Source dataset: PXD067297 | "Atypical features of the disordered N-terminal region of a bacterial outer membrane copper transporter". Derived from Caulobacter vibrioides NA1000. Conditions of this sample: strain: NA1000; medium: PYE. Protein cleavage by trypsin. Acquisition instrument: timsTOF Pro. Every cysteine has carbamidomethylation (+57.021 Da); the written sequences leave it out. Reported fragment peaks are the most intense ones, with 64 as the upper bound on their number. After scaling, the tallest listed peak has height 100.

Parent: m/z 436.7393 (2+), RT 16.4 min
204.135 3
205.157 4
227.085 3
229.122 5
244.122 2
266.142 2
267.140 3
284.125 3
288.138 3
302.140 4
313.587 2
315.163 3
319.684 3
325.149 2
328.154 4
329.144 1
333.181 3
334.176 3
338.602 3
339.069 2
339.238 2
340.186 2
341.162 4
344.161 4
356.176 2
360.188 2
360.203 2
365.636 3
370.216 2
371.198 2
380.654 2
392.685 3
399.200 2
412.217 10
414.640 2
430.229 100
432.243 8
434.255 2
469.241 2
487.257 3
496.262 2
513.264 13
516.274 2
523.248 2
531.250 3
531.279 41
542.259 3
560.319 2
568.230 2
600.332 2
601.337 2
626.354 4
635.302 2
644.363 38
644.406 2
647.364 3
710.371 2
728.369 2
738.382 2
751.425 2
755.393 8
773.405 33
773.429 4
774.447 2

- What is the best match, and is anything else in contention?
  VEITPEGK, almost certain

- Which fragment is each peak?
  y2 at 204.135, y3 at 333.181, y4 at 430.229, y5 at 531.279, y5^2 at 266.142, y6 at 644.363, y7 at 773.405, b2 at 229.122, y3-H2O at 315.163, y4-H2O at 412.217, y5-H2O at 513.264, y6-H2O at 626.354, y7-H2O at 755.393, internal-PEG at 284.125, internal-TPE at 328.154

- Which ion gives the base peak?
  Peak at m/z 430.229, assigned y4: the last 4 residues (PEGK), charge 1+.

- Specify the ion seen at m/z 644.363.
  The ion at m/z 644.363 is y6, corresponding to the last 6 residues (ITPEGK), charge 1+.

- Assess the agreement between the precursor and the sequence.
  Computed m/z 436.7398, giving -1.2 ppm error.

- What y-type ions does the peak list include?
  y2, y3, y4, y5, y6 and y7.